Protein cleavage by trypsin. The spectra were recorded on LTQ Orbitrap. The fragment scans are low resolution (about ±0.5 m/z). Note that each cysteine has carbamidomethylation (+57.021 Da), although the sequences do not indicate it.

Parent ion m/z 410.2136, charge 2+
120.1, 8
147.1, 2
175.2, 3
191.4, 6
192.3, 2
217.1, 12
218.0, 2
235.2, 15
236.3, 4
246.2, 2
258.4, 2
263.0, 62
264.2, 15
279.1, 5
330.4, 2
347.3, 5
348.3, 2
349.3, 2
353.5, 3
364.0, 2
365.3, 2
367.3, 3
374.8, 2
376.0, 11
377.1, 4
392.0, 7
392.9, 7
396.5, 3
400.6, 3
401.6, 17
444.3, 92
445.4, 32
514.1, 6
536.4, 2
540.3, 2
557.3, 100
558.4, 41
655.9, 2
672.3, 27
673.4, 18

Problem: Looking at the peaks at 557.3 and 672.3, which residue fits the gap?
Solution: The interval measures 115.0 and matches aspartate (D), residue mass 115.0.

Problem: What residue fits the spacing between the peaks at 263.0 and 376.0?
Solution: gap=113.0; residue=leucine or isoleucine (L/I); residue mass=113.1

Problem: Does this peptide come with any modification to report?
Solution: No modification to report.

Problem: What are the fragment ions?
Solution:
147.1  y1 +K
347.3  y3 +AE
444.3  y4 +P
557.3  y5 +I
279.1  y5 2+
672.3  y6 +D
263.0  b2 +FD
376.0  b3 +I
540.3  y5-NH3
235.2  a2
377.1  b3 iso1
445.4  y4 iso1
558.4  y5 iso1

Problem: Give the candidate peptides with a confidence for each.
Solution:
1. FDIPAEK: confident

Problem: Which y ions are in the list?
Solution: y1, y3, y4, y5 and y6.

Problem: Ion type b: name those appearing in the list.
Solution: b2 and b3.

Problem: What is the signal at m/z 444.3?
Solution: What appears at m/z 444.3 is y4, namely the last 4 residues (PAEK), charge 1+.

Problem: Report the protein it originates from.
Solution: OSJNBb0017I01.18 protein (Os04g0680300, B9FDB7), residues 92 to 98.